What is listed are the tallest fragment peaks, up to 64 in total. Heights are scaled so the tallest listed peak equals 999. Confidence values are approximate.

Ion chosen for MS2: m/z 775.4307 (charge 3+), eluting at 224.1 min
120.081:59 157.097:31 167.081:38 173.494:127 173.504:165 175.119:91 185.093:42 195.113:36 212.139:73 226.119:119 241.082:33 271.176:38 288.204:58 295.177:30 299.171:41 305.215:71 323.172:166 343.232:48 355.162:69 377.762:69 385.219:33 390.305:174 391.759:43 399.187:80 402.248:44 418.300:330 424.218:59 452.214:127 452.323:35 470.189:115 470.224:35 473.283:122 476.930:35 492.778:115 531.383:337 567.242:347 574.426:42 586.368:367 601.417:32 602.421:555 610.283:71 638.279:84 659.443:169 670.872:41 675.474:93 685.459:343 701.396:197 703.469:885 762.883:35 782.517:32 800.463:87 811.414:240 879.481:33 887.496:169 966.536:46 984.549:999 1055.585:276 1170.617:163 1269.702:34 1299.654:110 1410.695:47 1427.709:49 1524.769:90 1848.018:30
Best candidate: (tmtpro)-ILATPPQEDAPSVDIANIR
Match probability: 99%
Modifications: a TMTpro tag on the N-terminus; Monoisotopic mass: 2323.2708 Da; Precursor mass error: -0.2 ppm; Explained intensity: 87%; Protein: Transketolase (Tkt, P40142); Protein positions: 284-302; Residues whose order the peaks leave open: none
Labelled peaks: y1 (175.119), y2 (288.204), y3 (402.248), y4 (473.283), y5 (586.368), y6 (701.396), y7 (800.463), y8 (887.496), y9 (984.549), y9^2 (492.778), y10 (1055.585), y11 (1170.617), y12 (1299.654), y13 (1427.709), y14 (1524.769), y14^2 (762.883), y15^2 (811.414), b1 (418.300), b2 (531.383), b3 (602.421), b4 (703.469), b9 (1269.702), y2-NH3 (271.176), y3-NH3 (385.219), y9-H2O (966.536), y13-NH3 (1410.695), b4-H2O (685.459), b5-H2O (782.517), a1 (390.305), a3 (574.426), a4 (675.474), internal PS-CO (157.097), internal PS-H2O (167.081), internal PS (185.093), internal PP (195.113), internal PQ (226.119), internal IAN (299.171), internal PPQ (323.172), internal PQE (355.162), internal PSVD (399.187), internal TPPQ (424.218), internal PPQE (452.214), internal PQED (470.189), internal PPQED (567.242), internal PPQEDA (638.279), cleaved tag (305.215)

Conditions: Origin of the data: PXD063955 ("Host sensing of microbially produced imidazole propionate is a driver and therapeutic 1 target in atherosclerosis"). Sampled organism(s): Mus musculus. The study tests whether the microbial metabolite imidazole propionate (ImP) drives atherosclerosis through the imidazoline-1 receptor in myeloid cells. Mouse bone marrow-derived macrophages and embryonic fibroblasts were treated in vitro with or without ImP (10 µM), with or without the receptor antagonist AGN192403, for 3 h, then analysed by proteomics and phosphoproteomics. Protease used: trypsin. The peptide ions were fragmented by HCD; the mass spectrometer was Orbitrap Fusion.